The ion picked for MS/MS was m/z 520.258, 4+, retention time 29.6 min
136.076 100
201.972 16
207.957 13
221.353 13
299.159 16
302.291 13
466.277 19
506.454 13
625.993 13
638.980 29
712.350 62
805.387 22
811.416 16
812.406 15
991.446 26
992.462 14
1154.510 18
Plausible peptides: {"YGVRAEEYADLVDMYRK": "strong"}
Modifications: none; Molecular formula: C92H140N24O29S; Explained intensity: 68%; Bond coverage: 7 of 16; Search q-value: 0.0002; Protein's organism: Eubacterium maltosivorans; Neutral mass: 2077.003 Da
Explained peaks:
* 136.076 = imm. Y
* 299.159 = y4++
* 466.277 = y3+
* 638.980 = y16+++
* 712.350 = y5+
* 805.387 = b7+
* 811.416 = y6+
* 1154.510 = b10+

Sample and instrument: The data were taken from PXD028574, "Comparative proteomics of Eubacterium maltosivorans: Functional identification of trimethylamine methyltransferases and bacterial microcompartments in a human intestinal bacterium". Sample from Eubacterium maltosivorans. Conditions of this sample: material: cells; medium: basal medium with 2.5 g/L peptone and 2.5 g/L yeast extract; time: late exponential phase. Digestion: trypsin. For these measurements the instrument was Orbitrap Exploris 480 and fragmentation was done by HCD.